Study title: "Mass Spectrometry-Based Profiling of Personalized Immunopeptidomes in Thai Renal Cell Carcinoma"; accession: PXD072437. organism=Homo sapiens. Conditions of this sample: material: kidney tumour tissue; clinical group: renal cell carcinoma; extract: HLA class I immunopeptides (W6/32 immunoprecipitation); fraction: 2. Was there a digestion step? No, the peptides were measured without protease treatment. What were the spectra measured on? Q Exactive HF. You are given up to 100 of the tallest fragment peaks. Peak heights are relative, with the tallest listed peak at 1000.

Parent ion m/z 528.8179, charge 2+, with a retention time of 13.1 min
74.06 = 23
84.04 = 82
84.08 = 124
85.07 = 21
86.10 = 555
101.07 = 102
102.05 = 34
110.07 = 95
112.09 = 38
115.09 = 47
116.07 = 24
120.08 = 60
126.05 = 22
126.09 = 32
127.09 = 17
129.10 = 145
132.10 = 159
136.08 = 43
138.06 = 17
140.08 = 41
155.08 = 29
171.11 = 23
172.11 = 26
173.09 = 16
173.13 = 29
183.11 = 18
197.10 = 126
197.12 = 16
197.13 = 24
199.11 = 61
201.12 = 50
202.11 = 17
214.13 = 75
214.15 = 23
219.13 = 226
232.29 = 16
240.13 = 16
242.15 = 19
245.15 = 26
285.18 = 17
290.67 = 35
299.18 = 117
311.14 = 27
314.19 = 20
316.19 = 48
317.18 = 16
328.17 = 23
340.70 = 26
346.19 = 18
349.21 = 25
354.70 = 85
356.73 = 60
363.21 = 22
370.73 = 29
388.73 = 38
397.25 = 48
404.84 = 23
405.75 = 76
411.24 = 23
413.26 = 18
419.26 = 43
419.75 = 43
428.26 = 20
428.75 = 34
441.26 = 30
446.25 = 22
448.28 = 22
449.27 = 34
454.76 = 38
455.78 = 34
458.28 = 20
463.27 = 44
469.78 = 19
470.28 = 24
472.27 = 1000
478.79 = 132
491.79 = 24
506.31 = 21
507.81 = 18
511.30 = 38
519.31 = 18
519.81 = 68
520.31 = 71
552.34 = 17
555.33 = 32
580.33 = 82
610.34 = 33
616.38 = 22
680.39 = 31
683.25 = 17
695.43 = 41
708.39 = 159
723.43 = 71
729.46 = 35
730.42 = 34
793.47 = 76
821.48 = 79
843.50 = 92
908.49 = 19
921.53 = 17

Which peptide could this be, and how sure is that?
GRNIRQLSL (99%)

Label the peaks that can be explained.
immonium L/I = 86.10; y2 = 219.13; b6-NH3 = 708.39; y1 = 132.10; b2-NH3 = 197.10; b5++ = 299.18; immonium Q = 101.07; y7 = 843.50; b6-NH3++ = 354.70; immonium Q-NH3 = 84.04; b5-NH3 = 580.33; b7-NH3 = 821.48; b2 = 214.13; precursor-NH3++ = 520.31; precursor-H2O++ = 519.81; y2-H2O = 201.12; b8++ = 463.27; b7++ = 419.75; immonium R-NH3 = 112.09; b8-NH3++ = 454.76; y6 = 729.46; b5-NH3++ = 290.67; b4 = 441.26; b3-NH3 = 311.14; y8-NH3++ = 491.79; b7-NH3++ = 411.24; b3 = 328.17; y5 = 616.38; b6++ = 363.21; a4 = 413.26

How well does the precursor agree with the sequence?
Theory gives m/z 528.8173; the error is then +1.2 ppm.